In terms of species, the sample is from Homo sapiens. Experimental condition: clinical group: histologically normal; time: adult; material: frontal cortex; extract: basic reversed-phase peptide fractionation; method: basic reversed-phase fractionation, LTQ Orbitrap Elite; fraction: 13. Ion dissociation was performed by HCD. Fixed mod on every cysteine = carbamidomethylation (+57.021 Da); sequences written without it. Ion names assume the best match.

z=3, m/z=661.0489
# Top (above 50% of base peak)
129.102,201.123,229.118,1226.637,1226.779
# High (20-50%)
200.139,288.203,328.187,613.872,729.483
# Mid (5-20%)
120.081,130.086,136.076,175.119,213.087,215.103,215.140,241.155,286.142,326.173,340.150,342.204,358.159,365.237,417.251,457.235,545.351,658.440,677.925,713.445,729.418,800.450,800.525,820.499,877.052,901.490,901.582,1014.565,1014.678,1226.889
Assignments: [(175.119, "y1"), (288.203, "y2"), (417.251, "y3"), (545.351, "y4"), (658.440, "y5"), (365.237, "y6 2+"), (613.872, "y11 2+"), (229.118, "b2"), (342.204, "b3"), (457.235, "b4"), (201.123, "a2"), (286.142, "internal DVA"), (326.173, "internal PDL"), (328.187, "internal LDV")]
Putative peptide: VELDVAKPDLTAALKEIR (prob. 90%)
PTMs: none; Molecular formula: C88H153N23O28; Monoisotopic mass: 1980.1255 Da; Share of listed intensity explained: 43%; Taxon: Homo sapiens; Residues whose order the peaks leave open: V1-E2, V5-K7, P8-A12